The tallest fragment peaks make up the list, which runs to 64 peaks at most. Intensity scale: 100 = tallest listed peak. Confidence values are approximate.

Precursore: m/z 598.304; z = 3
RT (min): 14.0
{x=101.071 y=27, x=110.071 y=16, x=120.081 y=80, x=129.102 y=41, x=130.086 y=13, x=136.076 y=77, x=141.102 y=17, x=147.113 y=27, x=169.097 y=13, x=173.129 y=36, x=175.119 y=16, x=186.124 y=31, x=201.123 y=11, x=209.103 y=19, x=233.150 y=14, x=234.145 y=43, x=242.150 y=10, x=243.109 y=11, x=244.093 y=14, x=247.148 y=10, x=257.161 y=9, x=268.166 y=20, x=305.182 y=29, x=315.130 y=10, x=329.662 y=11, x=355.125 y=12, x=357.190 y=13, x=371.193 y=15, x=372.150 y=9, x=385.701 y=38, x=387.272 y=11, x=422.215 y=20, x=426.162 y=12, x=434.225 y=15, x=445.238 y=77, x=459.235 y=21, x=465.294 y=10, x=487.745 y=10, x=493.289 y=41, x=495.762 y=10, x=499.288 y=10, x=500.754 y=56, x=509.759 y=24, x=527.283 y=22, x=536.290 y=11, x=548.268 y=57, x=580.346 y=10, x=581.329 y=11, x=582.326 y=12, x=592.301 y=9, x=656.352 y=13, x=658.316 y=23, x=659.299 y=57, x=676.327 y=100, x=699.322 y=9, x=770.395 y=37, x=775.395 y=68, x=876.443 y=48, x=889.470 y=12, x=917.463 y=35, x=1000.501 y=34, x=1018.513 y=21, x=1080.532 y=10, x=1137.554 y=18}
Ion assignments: 147.113 is y1 +K; 234.145 is y2 +S; 305.182 is y3 +A; 434.225 is y4 +E; 548.268 is y5 +N; 676.327 is y6 +Q; 775.395 is y7 +V; 876.443 is y8 +T; 1080.532 is y10 +GF; 1137.554 is y11 +G; 493.289 is b4; 247.148 is b4^2+; 656.352 is b5 +Y; 357.190 is b6^2+ +G; 770.395 is b7 +G; 385.701 is b7^2+; 917.463 is b8 +F; 459.235 is b8^2+; 1018.513 is b9 +T; 509.759 is b9^2+; 130.086 is y1-17; 209.103 is y4-17^2+; 658.316 is y6-18; 659.299 is y6-17; 329.662 is y6-18^2+; 268.166 is b2-17; 1000.501 is b9-18; 500.754 is b9-18^2+; 129.102 is a1; 465.294 is a4; 889.470 is a8; 592.301 is precursor-18^3+; 173.129 is internal TV-28; 201.123 is internal TV; 243.109 is internal QN; 244.093 is internal NE; 315.130 is internal NEA; 372.150 is internal QNE; 101.071 is imm. Q; 110.071 is imm. H; 120.081 is imm. F; 136.076 is imm. Y
Peptide: (+57.02)-VKAHYGGFTVQNEASK
Confidence: 55%
Also possible: VK(+57.02)AHYGGFTVQNEASK, probability 10%; VKAH(+57.02)YGGFTVQNEASK, probability 5%

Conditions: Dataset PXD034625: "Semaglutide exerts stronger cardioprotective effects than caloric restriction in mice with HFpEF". Organism of origin: Mus musculus. Experimental condition: material: blood plasma. Enzyme: trypsin. Frag. method: HCD.